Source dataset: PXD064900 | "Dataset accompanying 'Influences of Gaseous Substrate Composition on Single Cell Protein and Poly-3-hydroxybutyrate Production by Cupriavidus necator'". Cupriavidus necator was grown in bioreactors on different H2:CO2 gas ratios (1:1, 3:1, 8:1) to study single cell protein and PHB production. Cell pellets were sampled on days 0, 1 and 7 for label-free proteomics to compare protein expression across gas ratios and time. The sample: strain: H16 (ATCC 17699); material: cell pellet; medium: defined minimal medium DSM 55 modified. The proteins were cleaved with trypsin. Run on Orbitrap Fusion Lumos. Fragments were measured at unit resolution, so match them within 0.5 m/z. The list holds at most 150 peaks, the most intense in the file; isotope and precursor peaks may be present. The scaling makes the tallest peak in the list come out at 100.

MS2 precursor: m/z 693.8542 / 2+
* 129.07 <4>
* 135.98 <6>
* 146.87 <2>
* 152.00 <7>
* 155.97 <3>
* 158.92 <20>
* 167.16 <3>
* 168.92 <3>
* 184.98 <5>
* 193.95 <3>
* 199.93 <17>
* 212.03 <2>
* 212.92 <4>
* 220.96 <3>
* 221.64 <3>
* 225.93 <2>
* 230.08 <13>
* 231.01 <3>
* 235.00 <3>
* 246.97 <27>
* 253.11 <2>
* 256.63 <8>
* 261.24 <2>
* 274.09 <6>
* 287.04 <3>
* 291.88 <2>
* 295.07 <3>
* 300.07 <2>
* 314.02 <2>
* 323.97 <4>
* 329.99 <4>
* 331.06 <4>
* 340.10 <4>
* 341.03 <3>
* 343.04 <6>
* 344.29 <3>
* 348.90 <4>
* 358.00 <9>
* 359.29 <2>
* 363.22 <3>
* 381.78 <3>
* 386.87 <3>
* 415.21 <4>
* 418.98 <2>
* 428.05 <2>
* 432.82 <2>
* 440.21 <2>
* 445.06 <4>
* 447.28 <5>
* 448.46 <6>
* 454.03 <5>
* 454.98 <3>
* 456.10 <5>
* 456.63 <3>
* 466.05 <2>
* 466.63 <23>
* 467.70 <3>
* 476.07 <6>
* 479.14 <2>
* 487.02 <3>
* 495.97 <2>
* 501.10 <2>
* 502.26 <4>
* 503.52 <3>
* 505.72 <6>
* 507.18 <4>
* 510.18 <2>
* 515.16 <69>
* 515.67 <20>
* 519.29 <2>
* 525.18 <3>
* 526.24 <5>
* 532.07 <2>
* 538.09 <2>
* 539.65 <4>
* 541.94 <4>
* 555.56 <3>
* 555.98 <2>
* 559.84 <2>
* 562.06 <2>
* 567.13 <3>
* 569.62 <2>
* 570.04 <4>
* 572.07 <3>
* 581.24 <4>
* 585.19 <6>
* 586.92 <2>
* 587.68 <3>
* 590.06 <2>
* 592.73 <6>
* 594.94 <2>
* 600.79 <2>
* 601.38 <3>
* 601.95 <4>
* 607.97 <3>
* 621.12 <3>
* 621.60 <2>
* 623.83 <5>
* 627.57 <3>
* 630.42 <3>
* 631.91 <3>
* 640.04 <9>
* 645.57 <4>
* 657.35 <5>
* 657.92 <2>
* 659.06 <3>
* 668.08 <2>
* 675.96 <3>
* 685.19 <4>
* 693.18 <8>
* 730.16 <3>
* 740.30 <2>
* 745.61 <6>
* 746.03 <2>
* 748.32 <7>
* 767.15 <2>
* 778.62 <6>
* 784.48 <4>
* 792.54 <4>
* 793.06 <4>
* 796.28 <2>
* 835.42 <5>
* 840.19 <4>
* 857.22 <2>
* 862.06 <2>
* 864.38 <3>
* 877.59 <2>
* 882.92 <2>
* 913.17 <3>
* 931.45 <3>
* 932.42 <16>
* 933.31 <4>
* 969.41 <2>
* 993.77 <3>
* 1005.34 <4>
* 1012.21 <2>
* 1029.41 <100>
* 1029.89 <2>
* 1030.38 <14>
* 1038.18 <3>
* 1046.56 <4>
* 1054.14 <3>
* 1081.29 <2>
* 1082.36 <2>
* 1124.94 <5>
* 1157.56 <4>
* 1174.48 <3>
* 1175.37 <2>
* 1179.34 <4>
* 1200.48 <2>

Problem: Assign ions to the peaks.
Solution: y9 1029.41; y9 2+ 515.16; y8 2+ 466.63; b2 158.92; y8 932.42; b3 230.08; b4 358.00; y6 748.32; imm Y 135.98; y3 343.04; y5 585.19; y4 456.10; y10 1157.56; b4-H2O 340.10; y8 M+1 933.31; b3-H2O 212.03

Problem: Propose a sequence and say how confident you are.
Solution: TGAQPPSYELPAR [99%]

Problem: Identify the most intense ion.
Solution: The identity of the m/z 1029.41 peak is y9: the last 9 residues (PPSYELPAR), charge 1+.

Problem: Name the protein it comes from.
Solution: Flp pilus assembly protein secretin CpaC (cpaC3, Q0KCZ6), residues 29 to 41 (other genes whose proteins hold it: 1).